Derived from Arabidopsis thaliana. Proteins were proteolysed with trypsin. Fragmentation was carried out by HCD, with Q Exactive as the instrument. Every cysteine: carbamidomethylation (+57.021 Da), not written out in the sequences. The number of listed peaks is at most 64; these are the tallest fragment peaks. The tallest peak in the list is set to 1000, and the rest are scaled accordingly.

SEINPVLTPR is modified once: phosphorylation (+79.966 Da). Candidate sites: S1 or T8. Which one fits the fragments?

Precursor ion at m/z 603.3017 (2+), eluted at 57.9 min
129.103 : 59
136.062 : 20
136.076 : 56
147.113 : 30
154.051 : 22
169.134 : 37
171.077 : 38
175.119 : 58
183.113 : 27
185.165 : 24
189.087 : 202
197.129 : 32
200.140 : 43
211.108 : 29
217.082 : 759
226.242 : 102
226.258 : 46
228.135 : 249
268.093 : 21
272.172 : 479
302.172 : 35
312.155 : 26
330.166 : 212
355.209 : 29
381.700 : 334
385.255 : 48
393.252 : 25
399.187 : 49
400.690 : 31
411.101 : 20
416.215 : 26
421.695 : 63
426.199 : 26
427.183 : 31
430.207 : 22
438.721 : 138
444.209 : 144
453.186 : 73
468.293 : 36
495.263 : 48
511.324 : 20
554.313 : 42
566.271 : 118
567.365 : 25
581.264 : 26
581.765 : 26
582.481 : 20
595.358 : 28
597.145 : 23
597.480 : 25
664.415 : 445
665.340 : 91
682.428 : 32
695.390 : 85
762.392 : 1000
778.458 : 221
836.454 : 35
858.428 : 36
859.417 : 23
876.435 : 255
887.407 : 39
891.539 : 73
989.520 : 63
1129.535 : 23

T8 is the modified position, so the peptide reads SEINPVLT[Phospho]PR. b2 at 217.082, y6(2+) at 381.700 and y6 at 762.392 can be explained by T8 but not by S1.

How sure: very strong, 99%
Peak assignments: 169.13 -> int(PV-CO); 175.12 -> y1; 189.09 -> a2; 197.13 -> int(PV); 200.14 -> int(IN-CO); 217.08 -> b2; 228.14 -> int(IN); 272.17 -> y2; 302.17 -> a3; 312.16 -> b3-H2O; 330.17 -> b3; 355.21 -> y3-H3PO4; 381.70 -> y6(2+); 416.22 -> a4; 426.20 -> b4-H2O; 427.18 -> b4-NH3; 430.21 -> y7-NH3(2+); 438.72 -> y7(2+); 444.21 -> b4; 453.19 -> y3; 468.29 -> y4-H3PO4; 495.26 -> y8(2+); 554.31 -> precursor-H3PO4(2+); 566.27 -> y4; 567.37 -> y5-H3PO4; 664.42 -> y6-H3PO4; 665.34 -> y5; 762.39 -> y6; 778.46 -> y7-H3PO4; 836.45 -> b8-H3PO4; 858.43 -> y7-H2O; 876.44 -> y7; 891.54 -> y8-H3PO4; 989.52 -> y8